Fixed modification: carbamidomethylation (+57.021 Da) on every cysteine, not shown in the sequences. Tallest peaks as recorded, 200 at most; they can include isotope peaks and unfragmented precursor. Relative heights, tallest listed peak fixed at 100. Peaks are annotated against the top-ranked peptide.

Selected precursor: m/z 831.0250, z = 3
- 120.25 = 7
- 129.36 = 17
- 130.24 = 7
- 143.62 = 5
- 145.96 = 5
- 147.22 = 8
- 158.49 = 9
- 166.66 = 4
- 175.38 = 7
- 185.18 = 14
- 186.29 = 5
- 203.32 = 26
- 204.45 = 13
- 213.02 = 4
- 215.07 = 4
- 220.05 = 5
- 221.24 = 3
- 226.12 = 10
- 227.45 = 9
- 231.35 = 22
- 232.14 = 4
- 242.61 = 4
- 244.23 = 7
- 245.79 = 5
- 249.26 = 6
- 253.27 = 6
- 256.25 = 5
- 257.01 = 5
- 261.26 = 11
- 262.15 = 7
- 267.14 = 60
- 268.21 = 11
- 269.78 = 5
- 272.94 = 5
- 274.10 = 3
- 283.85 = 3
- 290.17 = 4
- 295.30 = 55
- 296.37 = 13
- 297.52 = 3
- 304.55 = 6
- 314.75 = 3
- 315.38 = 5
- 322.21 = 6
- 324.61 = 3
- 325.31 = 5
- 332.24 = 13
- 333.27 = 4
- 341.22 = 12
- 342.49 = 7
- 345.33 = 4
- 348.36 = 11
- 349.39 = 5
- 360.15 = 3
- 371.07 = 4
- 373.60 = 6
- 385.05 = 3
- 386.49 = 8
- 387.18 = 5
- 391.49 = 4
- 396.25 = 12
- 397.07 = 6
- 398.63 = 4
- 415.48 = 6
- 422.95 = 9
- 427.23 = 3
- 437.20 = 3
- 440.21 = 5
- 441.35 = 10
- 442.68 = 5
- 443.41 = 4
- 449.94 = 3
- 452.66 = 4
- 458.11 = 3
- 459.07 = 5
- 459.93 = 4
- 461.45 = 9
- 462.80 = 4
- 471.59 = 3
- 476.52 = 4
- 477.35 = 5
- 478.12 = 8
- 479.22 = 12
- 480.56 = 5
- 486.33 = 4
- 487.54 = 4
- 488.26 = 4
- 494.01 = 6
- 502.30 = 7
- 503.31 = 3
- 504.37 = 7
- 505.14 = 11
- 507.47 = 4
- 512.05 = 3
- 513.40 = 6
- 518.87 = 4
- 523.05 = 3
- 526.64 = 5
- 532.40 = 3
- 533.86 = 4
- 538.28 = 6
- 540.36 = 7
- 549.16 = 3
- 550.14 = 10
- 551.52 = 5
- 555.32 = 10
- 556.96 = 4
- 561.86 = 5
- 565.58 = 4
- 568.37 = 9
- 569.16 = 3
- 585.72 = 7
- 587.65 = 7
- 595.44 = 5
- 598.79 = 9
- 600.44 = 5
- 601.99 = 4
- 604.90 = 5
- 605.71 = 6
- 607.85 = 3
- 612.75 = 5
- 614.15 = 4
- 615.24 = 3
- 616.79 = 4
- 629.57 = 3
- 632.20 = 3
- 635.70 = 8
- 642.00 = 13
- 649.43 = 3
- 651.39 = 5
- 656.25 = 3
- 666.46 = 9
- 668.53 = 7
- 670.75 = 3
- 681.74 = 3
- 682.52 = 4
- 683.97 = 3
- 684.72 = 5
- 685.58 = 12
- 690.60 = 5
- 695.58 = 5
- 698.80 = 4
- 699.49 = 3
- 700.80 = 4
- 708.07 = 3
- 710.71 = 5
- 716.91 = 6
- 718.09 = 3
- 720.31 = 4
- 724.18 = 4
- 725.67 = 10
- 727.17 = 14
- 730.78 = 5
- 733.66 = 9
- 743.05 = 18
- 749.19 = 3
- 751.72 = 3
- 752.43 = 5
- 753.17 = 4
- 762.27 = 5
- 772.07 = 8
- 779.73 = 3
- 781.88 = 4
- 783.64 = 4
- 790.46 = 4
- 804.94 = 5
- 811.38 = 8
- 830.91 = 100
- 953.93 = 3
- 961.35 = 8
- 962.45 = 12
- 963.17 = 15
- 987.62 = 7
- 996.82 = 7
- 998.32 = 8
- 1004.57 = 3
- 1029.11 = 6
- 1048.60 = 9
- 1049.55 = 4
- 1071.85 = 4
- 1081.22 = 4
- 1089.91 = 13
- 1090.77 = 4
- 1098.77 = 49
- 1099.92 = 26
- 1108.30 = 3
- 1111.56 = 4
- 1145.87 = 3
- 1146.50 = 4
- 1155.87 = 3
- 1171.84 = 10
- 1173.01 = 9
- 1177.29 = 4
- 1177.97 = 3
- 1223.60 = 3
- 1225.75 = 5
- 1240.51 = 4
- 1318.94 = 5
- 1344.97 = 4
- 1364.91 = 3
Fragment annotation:
147.22	y1+
261.26	y2+
348.36	y3+
477.35	y4+
752.43	y6+
1111.56	y9+
1098.77	y19++
295.30	b2+
396.25	b3+
568.37	b5+
561.86	b10++
690.60	b12++
267.14	a2+
120.25	imm F
Assignment: M(ox)FTTAPDQVDKEDEDFQESNK picked at isotope +1 [less likely]; alternatively M(ox)FTTAPDQ(deam)VDKEDEDFQESNK [less likely]

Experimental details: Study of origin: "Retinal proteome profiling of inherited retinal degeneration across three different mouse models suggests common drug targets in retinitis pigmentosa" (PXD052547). Sample organism: Mus musculus. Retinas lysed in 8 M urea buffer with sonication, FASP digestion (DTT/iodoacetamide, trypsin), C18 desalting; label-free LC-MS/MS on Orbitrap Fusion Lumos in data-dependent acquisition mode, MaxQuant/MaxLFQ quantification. The sample: material: retina; genotype: RhoP23H/WT heterozygous; health: retinitis pigmentosa model (autosomal dominant). Protein digestion was performed with trypsin. Tandem mass spectra were obtained on Orbitrap Fusion Lumos by means of HCD fragmentation. The fragment scans are low resolution (about ±0.5 m/z).